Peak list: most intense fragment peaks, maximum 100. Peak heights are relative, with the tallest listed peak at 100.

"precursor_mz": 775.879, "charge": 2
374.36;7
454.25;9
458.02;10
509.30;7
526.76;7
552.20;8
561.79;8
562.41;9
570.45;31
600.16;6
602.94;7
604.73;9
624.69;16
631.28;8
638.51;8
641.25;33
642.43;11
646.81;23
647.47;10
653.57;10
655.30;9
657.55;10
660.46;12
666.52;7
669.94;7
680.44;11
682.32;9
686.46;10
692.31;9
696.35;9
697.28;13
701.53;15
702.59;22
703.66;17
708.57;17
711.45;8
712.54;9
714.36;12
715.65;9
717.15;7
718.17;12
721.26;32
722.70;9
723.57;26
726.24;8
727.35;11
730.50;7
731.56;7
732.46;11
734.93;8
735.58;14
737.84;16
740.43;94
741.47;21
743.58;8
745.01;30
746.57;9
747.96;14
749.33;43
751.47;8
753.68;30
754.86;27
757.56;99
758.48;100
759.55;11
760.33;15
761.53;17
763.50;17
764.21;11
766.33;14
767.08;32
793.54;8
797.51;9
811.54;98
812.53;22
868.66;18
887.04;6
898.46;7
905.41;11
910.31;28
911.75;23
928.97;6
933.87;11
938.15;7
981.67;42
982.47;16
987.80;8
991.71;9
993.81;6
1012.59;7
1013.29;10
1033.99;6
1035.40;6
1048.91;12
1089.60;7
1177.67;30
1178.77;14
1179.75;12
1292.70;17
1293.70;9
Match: (+57.02)-SNDPVAVAFADM(+15.99)LK
Confidence in the match: low, 55%
Neutral mass: 1549.743 Da
Peak identities: b3 (374.36) | b4-17 (454.25) | b5-18 (552.20) | b5 (570.45) | b6 (641.25) | b6 iso1 (642.43) | y6 or b7 (740.43) | precursor-18^2 (767.08) | b8-18 or y7-18 (793.54) | y7 (811.54) | y7 iso1 (812.53) | y9 (981.67) | b10-17 (1012.59) | y11 (1177.67) | y11 iso1 (1178.77) | y12 (1292.70) | y12 iso1 (1293.70)

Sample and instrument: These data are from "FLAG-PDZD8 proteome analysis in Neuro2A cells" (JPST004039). Organism of origin: Mus musculus. Sample details: strain: Neuro2A; material: cells; extract: anti-FLAG immunoprecipitate. Peptides were generated by digestion with trypsin. The experiment used LTQ Orbitrap as its mass spectrometer. Fragment m/z values are accurate only to about 0.5.